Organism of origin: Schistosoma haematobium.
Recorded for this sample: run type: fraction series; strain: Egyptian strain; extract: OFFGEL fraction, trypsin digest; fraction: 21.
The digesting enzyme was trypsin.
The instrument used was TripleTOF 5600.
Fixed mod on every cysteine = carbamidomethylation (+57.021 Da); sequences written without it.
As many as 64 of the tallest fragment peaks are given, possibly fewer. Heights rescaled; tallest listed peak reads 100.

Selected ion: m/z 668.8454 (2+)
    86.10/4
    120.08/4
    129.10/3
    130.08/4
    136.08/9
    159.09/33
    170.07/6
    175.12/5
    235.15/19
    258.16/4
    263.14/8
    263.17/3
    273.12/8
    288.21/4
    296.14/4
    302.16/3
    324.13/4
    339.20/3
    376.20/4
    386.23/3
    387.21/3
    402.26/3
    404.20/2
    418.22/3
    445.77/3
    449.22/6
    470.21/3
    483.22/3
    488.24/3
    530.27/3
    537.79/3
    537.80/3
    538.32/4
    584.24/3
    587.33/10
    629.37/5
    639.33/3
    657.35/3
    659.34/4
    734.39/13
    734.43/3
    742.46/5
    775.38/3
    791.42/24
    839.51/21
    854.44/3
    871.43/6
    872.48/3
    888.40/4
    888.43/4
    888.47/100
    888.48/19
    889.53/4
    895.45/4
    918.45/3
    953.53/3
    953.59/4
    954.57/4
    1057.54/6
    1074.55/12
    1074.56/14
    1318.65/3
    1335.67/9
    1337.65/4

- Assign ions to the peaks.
  y8 at 888.47, immonium W at 159.09, y7 at 791.42, a2 at 235.15, y6 at 734.39, y9 at 1074.55, y5 at 587.33, immonium Y at 136.08, b2 at 263.14, y8-NH3 at 871.43, b3 at 449.22, y1 at 175.12, immonium F at 120.08

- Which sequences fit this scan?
  YVWPGFGQNIR
Estimated confidence: confident

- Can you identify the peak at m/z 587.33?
  m/z 587.33, ion y5, the last 5 residues (GQNIR), charge 1+.